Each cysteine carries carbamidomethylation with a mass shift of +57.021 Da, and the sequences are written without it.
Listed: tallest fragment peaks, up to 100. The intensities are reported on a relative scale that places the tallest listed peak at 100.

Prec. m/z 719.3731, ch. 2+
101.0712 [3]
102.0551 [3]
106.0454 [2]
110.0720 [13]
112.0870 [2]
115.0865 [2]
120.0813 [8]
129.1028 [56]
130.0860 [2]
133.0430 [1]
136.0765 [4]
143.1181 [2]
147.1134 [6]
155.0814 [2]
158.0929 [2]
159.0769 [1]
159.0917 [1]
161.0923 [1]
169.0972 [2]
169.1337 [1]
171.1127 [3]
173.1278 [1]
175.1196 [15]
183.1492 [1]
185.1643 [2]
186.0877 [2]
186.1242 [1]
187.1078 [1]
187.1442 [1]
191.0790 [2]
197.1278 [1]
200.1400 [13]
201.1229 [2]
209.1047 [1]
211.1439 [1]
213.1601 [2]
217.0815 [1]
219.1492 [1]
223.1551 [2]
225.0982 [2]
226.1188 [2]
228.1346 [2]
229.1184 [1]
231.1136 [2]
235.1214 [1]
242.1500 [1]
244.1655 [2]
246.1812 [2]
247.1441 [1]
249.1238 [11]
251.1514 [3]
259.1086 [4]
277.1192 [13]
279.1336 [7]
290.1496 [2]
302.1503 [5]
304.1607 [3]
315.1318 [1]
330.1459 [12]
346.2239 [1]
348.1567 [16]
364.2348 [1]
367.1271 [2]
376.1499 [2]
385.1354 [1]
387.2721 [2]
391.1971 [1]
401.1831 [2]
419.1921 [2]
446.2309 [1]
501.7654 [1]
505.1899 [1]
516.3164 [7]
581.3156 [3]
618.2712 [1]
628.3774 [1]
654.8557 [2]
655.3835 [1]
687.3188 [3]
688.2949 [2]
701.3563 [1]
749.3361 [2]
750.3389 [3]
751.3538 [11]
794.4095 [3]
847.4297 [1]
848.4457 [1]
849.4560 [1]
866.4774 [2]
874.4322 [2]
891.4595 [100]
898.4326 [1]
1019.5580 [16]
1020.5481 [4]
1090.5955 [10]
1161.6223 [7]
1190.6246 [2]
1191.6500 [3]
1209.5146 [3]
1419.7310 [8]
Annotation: y1 = 175.1196; y3 = 387.2721; y4 = 516.3164; y6 = 794.4095; y7 = 891.4595; y7++ = 446.2309; y8 = 1019.5580; y9 = 1090.5955; y10 = 1161.6223; y10++ = 581.3156; y11++ = 654.8557; b2 = 277.1192; b3 = 348.1567; b4 = 419.1921; y1-NH3 = 158.0929; y7-NH3 = 874.4322; y8-NH3++ = 501.7654; b2-H2O = 259.1086; b3-H2O = 330.1459; b4-H2O = 401.1831; a1 = 102.0551; a2 = 249.1238; a4 = 391.1971; LV-CO internal = 185.1643; AK internal = 200.1400; LV internal = 213.1601; FAA internal = 290.1496; PYD internal = 376.1499; Imm-R-NH3 = 112.0870; Imm-F = 120.0813; Imm-Y = 136.0765
Putative peptide: EFAAKPYDELVR, probability 0.99
Mods: none | Molecular formula: C66H100N16O20 | Monoisotopic mass: 1436.7300 Da | Error: +1.2 ppm | Matched intensity: 56% | Bond coverage: 9 of 11 | Measured neutral mass: 1436.732 Da | Residues the ladder does not order: Y7-D8, L10-V11

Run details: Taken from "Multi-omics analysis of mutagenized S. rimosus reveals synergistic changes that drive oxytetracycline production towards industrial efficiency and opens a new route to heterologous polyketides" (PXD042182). Species sampled: Streptomyces rimosus subsp. rimosus. Experimental condition: material: cells. Protease used: trypsin. MS used: Q Exactive HF. Fragments with a clear isotope pattern were recalculated as singly charged ions.